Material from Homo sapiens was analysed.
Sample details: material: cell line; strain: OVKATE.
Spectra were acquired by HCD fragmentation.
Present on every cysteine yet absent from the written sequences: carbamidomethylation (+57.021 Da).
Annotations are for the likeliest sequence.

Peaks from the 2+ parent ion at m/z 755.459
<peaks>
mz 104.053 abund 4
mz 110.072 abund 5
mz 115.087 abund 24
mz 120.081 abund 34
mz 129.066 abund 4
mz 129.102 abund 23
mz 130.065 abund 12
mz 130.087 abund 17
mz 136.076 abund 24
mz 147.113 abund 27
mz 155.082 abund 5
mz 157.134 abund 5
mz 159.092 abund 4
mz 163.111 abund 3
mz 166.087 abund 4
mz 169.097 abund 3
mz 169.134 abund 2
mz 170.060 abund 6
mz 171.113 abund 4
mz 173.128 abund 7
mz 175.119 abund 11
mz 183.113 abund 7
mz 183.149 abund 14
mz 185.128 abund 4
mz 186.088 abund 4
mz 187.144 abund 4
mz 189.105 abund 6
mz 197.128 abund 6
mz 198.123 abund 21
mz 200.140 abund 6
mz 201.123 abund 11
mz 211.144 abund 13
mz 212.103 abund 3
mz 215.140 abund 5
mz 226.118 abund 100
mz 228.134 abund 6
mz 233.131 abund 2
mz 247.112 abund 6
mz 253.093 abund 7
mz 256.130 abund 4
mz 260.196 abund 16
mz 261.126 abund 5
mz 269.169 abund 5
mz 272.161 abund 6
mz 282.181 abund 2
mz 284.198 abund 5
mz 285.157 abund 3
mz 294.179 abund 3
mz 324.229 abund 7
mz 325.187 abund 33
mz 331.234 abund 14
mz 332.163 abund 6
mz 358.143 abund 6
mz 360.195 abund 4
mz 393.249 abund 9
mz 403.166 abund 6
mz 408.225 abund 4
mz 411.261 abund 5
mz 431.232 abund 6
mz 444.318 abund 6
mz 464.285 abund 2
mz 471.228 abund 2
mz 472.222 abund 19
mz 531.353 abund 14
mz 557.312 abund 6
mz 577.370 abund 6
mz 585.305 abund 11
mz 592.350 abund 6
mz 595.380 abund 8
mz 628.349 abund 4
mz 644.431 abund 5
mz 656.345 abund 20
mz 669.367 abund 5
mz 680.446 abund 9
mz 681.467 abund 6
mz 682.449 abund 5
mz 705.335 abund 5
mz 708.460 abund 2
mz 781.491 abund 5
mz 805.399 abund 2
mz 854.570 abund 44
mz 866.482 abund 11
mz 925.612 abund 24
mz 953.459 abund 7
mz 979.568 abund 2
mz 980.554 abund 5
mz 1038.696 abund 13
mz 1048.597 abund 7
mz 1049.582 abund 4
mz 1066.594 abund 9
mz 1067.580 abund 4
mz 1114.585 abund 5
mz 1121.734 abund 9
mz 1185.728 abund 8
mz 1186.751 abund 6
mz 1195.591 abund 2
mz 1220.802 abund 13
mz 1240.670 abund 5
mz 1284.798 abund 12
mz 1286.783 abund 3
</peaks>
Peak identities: imm(M) at 104.053, y1-H2O at 129.102, y1-NH3 at 130.087, y1 at 147.113, int LA-CO at 157.134, int AP at 169.097, int IS-CO at 173.128, int IS-H2O at 183.113, int PL-CO at 183.149, int LA at 185.128, a2 at 198.123, int QV-CO at 200.140, int IS at 201.123, int PL at 211.144, b2 at 226.118, int QV at 228.134, int M[Oxidation]L-CO at 233.131, int VM[Oxidation] at 247.112, y2 at 260.196, int M[Oxidation]L at 261.126, int SIA at 272.161, int LAP at 282.181, int PLI at 324.229, b3 at 325.187, y3 at 331.234, int M[Oxidation]LA at 332.163, int VM[Oxidation]L at 360.195, b4-CH4SO at 408.225, int PLIS at 411.261, int VM[Oxidation]LA at 431.232, y4 at 444.318, b4 at 472.222, y5 at 531.353, a5 at 557.312, b5 at 585.305, b6-CH4SO at 592.350, int PLISIA at 595.380, a6 at 628.349, y6 at 644.431, b6 at 656.345, y8 at 854.570, b8 at 866.482, y9 at 925.612, b9 at 979.568, y10 at 1038.696, b10-H2O at 1048.597, b10-NH3 at 1049.582, b10 at 1066.594, y11-CH4SO at 1121.734, y11 at 1185.728, y12-CH4SO at 1220.802, y12 at 1284.798
Proposed sequence: PQVM[Oxidation]LAPLISIALK
ID confidence: 99%
Modified residues: oxidation on M4 | Chemical formula: C70H124N16O18S | Matched intensity: 68% | Bond coverage: 11 of 13 | Source protein: Phosphoglucomutase-1 (PGM1, P36871) | Protein positions: 532-545 | Species: Homo sapiens | Neutral mass: 1508.903 Da